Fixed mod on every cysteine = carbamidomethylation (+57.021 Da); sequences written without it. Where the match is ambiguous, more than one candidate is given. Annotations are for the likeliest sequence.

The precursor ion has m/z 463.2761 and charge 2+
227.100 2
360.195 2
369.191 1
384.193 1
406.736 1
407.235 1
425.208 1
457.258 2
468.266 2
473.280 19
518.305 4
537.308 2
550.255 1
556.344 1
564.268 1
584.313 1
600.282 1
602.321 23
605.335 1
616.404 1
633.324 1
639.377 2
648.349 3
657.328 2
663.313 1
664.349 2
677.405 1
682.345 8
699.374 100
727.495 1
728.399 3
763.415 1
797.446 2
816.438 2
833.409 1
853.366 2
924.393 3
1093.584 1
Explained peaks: y3 360.195 | y4 473.280 | y5 602.321 | y6 699.374 | y7^2+ 406.736 | y5-18 584.313 | y6-17 682.345 | int. PE 227.100
Putative peptide: LIPELQGR
Est. probability: 95%
Also possible: none close
Monoisotopic mass: 924.5393 Da
Backbone bonds with an ion: 5 of 7
Cleavage: one end was not made by the enzyme

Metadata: The peptides come from proteins digested with trypsin. What were the spectra measured on? timsTOF Pro.